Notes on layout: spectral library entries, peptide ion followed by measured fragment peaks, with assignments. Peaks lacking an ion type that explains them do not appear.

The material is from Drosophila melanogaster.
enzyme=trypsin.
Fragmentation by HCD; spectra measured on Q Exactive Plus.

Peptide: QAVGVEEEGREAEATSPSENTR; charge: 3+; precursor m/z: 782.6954
175.119: 7 y(1); 189.087: 5 internal TS; 282.145: 14 b(3)-NH3;
339.166: 34 b(4)-NH3; 352.172: 20 y(6)(2+); 390.209: 5 y(3);
395.688: 13 y(7)(2+); 438.235: 33 b(5)-NH3; 567.277: 10 b(6)-NH3;
606.283: 10 y(5); 619.782: 9 b(12)-NH3(2+); 684.306: 6 b(13)-NH3(2+);
684.807: 8 b(13)-NH3(2+)+i; 703.338: 100 y(6); 752.848: 11 y(14)(2+);
770.345: 6 b(15)-NH3(2+); 790.369: 41 y(7); 817.370: 9 y(15)(2+);
872.892: 8 y(16)-H2O(2+); 881.896: 19 y(16)(2+); 891.418: 23 y(8);
937.411: 15 y(17)-H2O(2+); 946.417: 56 y(17)(2+); 962.455: 14 y(9);
1024.454: 8 y(19)(2+); 1091.494: 8 y(10); 1167.519: 8 b(11)-NH3;
1238.565: 14 b(12)-NH3; 1367.600: 15 b(13)-NH3; 1438.634: 9 b(14)-NH3;
1439.641: 10 b(14)-NH3+i; 1626.720: 8 b(16)-NH3
Estimated confidence: confident, 99%

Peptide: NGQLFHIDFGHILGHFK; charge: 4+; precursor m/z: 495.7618
147.113: 35 y(1); 155.045: 19 b(2)-NH3; 172.072: 35 b(2);
283.104: 23 b(3)-NH3; 294.182: 44 y(2); 308.172: 15 internal GHI;
398.220: 22 internal LFH; 426.248: 28 y(7)(2+); 431.238: 15 y(3);
474.255: 80 y(12)(3+); 488.261: 46 y(4); 523.278: 71 y(13)(3+);
528.294: 45 y(9)(2+); 560.973: 39 y(14)(3+); 585.805: 36 y(10)(2+);
601.346: 100 y(5); 622.666: 21 y(16)(3+); 642.349: 60 y(11)(2+);
710.878: 42 y(12)(2+); 714.430: 61 y(6); 784.411: 25 y(13)(2+);
1283.692: 17 y(11)
Estimated confidence: confident, 99%

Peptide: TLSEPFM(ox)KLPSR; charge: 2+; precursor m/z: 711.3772
112.087: 10 Imm-R-NH3; 120.081: 22 Imm-F; 157.109: 9 y(1)-H2O;
175.119: 51 y(1); 187.144: 100 a(2); 197.129: 10 b(2)-H2O;
215.139: 55 b(2); 284.161: 14 b(3)-H2O; 302.172: 16 b(3);
359.205: 47 y(3); 413.203: 12 b(4)-H2O; 464.276: 33 y(8)-CH4SO(2+);
472.289: 15 y(4); 496.274: 90 y(8)(2+); 520.260: 9 internal PFM(ox)K;
551.791: 17 y(9)-H2O(2+); 572.314: 13 y(10)-CH4SO(2+); 595.307: 11 y(10)-H2O(2+);
604.311: 42 y(10)(2+); 679.378: 97 precursor-CH4SO(2+); 927.543: 32 y(8)-CH4SO;
991.537: 69 y(8); 1143.621: 15 y(10)-CH4SO; 1207.618: 32 y(10)
Estimated confidence: confident, 99%